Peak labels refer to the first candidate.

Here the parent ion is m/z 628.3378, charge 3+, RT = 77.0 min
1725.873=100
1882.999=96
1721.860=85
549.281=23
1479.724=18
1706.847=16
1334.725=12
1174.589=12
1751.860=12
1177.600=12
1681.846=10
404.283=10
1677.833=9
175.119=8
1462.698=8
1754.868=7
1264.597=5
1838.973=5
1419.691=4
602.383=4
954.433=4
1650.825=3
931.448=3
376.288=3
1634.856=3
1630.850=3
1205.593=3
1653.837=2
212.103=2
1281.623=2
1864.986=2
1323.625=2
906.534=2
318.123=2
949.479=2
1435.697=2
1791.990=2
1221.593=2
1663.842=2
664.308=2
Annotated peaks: none
Peptide call: not identified
Precursor neutral mass: 1881.992 Da

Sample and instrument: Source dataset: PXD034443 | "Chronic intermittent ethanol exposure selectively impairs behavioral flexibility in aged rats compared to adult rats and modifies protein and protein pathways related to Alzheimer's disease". In terms of species, the sample is from Rattus norvegicus. Sample conditions: material: hippocampus; time: aged (70 weeks old at start); tmt mix: ethanol gavage and water gavage rats; fraction: 7. The sample was digested using trypsin. Recorded on Q Exactive HF.